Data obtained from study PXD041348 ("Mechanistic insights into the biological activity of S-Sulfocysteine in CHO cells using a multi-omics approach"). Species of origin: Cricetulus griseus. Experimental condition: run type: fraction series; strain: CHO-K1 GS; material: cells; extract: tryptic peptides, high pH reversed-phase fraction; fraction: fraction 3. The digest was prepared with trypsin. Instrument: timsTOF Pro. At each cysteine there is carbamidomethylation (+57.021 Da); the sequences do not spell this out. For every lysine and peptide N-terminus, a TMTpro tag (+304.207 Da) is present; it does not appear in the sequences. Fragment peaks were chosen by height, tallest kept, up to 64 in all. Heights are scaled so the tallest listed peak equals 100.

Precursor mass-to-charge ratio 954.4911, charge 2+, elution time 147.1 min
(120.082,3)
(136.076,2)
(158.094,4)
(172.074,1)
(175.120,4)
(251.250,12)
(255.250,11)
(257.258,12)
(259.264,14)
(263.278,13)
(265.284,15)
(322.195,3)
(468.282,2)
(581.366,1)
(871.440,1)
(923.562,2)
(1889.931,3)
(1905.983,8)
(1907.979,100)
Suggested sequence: YLGNAVDLSSFDFR
Estimated confidence: probable, 90%
PTMs: only the fixed ones | Molecular formula: C81[13C]7H131N19[15N]2O26 | Error: -3.8 ppm | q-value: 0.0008 | Neutral mass: 1906.968 Da
Marked peaks: 1907.979 = precursor, 158.094 = y1-NH3, 175.120 = y1, 120.082 = F immonium, 136.076 = Y immonium, 468.282 = b1, 871.440 = y7, 581.366 = b2